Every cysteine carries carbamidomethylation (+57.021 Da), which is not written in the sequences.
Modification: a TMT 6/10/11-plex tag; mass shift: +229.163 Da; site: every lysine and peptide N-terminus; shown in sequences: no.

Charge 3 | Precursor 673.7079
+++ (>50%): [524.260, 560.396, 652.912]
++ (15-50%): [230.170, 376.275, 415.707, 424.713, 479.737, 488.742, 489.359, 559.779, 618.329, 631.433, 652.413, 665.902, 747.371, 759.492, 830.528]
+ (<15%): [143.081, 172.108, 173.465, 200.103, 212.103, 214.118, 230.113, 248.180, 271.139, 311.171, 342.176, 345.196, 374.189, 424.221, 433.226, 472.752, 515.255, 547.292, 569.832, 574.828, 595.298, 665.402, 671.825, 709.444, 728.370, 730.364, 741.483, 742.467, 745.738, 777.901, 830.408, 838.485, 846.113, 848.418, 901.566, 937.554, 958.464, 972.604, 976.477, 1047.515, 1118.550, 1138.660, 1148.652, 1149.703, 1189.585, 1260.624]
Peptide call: DTTAETQAAAAQAALK
Match confidence: firm
Calculated mass: 2018.1050 Da | Precursor mass error: -1.5 ppm | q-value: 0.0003 | From protein: U3 small nucleolar RNA-associated protein 13 C-terminal domain-containing protein (CTHT_0065530, G0SG95) | Order taken from the database: none
Annotated peaks: y1 376.275, y2 489.359, y3 560.396, y4 631.433, y5 759.492, y6 830.528, y7 901.566, y8 972.604, b1 345.196, b3 547.292, b4 618.329, b5 747.371, b6 848.418, b7 976.477, b8 1047.515, b9 1118.550, b10 1189.585, b11 1260.624, y5-NH3 742.467, b6-H2O 830.408, b7-H2O 958.464, internal-AA 143.081, internal-QA-CO 172.108, internal-QA 200.103, internal-TQ-H2O 212.103, internal-AAA 214.118, internal-TQ 230.113, internal-QAA 271.139, internal-QAAA 342.176, intact tag 230.170

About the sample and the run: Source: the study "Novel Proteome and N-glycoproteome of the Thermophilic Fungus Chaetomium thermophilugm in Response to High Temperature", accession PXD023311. The analysed material came from Thermochaetoides thermophila. Recorded for this sample: strain: CGMCC 3.17990; material: mycelium; medium: CCM medium; time: 3 days growth; temperature: 30, 50 and 55 °C mixed in one TMT set; fraction: 13. Protein cleavage by trypsin. These are HCD spectra acquired on Q Exactive Plus.